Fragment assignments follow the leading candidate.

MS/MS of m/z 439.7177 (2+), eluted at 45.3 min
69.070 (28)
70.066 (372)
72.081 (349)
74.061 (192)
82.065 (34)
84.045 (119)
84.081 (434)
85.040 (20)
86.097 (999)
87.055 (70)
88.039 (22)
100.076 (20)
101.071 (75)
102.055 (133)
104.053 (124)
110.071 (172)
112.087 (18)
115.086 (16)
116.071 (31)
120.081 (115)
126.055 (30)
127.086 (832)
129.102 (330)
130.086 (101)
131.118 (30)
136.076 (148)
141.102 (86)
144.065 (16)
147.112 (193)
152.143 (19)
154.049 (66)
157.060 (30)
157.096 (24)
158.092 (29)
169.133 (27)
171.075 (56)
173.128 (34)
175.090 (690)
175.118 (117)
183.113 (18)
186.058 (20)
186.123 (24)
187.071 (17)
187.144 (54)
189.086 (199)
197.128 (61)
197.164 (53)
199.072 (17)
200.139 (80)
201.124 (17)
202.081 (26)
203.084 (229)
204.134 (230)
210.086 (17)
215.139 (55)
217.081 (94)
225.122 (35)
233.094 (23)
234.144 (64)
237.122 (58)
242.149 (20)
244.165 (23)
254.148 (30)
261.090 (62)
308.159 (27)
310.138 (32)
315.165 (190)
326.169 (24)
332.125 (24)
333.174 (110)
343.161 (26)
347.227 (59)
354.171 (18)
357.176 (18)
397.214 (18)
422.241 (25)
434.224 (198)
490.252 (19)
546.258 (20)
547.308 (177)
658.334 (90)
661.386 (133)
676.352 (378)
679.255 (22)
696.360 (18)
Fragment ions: y1 (147.112), y2 (204.134), y3 (333.174), y4 (434.224), y5 (547.308), y6 (676.352), b2 (203.084), b3 (332.125), b5 (546.258), y1-H2O (129.102), y1-NH3 (130.086), y2-H2O (186.123), y3-H2O (315.165), y6-H2O (658.334), a2 (175.090), internal EG (187.071), internal LT-CO (187.144), internal LT-H2O (197.128), internal LT (215.139), internal ME-CO (233.094), internal ME (261.090), Imm-T (74.061), Imm-E-H2O (84.045), Imm-K-NH3 (84.081), Imm-L/I (86.097), Imm-E (102.055), Imm-M (104.053)
Peptide: AMELTEGK - confident
PTMs: none | Chemical formula: C36H63N9O14S | Precursor error: -0.8 ppm | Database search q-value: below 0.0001 | Protein: Assembly chaperone of RPL4 (ACL4, Q03771) | Measured neutral mass: 877.421 Da | Order not fixed by the main ion series: A1-M2

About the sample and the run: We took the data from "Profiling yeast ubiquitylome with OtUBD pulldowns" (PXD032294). Sample species: Saccharomyces cerevisiae. Proteins were subjected to digestion with trypsin. Acquired on Q Exactive.